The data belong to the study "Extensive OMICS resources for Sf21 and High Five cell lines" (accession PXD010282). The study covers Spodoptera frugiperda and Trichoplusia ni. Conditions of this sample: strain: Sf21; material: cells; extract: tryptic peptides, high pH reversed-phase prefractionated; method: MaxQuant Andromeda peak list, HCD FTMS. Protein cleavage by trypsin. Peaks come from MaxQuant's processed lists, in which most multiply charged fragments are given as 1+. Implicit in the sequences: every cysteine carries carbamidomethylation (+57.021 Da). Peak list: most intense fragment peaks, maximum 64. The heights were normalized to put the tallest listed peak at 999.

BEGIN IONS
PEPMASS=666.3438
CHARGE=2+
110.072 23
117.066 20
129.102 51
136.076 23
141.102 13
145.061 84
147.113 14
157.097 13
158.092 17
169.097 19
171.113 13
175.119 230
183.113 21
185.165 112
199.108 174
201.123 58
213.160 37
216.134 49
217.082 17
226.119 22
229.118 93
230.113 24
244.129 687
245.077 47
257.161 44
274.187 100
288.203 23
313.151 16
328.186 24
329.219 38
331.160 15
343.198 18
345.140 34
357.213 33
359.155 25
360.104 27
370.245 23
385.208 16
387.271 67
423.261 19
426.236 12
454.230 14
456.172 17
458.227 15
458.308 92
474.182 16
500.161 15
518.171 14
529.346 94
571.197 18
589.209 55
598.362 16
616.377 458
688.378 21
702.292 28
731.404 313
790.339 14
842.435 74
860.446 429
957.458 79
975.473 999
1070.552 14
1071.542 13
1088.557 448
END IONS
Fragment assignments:
m/z 175.12: y1
m/z 274.19: y2
m/z 387.27: y3
m/z 458.31: y4
m/z 529.35: y5
m/z 616.38: y6
m/z 731.40: y7
m/z 860.45: y8
m/z 975.47: y9
m/z 1088.56: y10
m/z 145.06: b2
m/z 244.13: b3
m/z 357.21: b4
m/z 158.09: y1-NH3
m/z 257.16: y2-NH3
m/z 370.25: y3-NH3
m/z 598.36: y6-H2O
m/z 842.44: y8-H2O
m/z 957.46: y9-H2O
m/z 1070.55: y10-H2O
m/z 226.12: b3-H2O
m/z 454.23: b5-H2O
m/z 117.07: a2
m/z 216.13: a3
m/z 329.22: a4
m/z 129.10: internal-GV-CO
m/z 157.10: internal-GV
m/z 185.17: internal-VI-CO
m/z 201.12: internal-ID-CO
m/z 213.16: internal-VI
m/z 217.08: internal-DE-CO
m/z 229.12: internal-ID
m/z 230.11: internal-SAA
m/z 245.08: internal-DE
m/z 328.19: internal-VID
m/z 343.20: internal-SAAI
m/z 345.14: internal-DSAA
m/z 360.10: internal-DED
m/z 385.21: internal-GVID
Peptide candidates: {"SGVIDEDSAAIVR": "very strong"}
PTMs: none
Chemical formula: C55H94N16O22
Observed mass: 1330.673 Da
Order taken from the database: S1-G2